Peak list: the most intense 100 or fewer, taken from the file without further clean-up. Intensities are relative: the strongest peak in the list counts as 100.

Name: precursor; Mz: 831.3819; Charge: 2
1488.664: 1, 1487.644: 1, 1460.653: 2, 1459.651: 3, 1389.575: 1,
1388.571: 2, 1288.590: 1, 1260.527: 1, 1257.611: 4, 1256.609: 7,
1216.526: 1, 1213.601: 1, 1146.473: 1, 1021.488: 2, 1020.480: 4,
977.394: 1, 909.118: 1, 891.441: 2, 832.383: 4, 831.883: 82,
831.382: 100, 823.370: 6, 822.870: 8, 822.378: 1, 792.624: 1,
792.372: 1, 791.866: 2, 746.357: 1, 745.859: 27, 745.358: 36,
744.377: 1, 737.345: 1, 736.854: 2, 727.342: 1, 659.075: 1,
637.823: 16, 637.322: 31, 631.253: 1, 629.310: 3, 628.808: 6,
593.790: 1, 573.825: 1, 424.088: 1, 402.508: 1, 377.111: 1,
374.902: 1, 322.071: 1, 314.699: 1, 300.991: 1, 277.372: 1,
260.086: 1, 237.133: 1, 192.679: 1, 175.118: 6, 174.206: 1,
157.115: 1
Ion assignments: 175.118: y1 | 260.086: b3 | 628.808: y11-17^2 | 629.310: y11-17^2 13C | 637.322: y11^2 | 637.823: y11^2 13C | 727.342: y7-17 | 736.854: y13-17^2 | 744.377: y7 | 745.358: y13^2 | 745.859: y13^2 13C | 746.357: y13^2 13C2 | 822.378: p-18^2 | 822.870: p-17^2 | 823.370: p-17^2 13C | 831.382: p^2 | 831.883: p^2 13C | 832.383: p^2 13C2 | 891.441: y8 | 1020.480: y9 | 1021.488: y9 13C | 1146.473: b10 | 1256.609: y11-17 | 1257.611: y11-17 13C | 1260.527: b11 | 1388.571: b13 | 1389.575: b13 13C | 1459.651: a14 | 1460.653: a14 13C | 1487.644: b14
Candidates, best first:
  GDSEPREFNNNGAVR (confident)
Molecular formula: C67H104N24O26; Calculated monoisotopic mass: 1660.7554 Da; Explained intensity: 93%; Bond coverage: 10 of 14; Protein match: RNA helicase (Fjoh_2402, A5FH88); Protein positions: 450-464; Organism: Flavobacterium johnsoniae

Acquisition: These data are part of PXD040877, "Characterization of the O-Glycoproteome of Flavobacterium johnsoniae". In terms of species, the sample is from Flavobacterium johnsoniae UW101. Experimental condition: strain: UW101; extract: SDS-PAGE gel bands, trypsin digest. Cleaved with trypsin. Instrument: Orbitrap Fusion Lumos.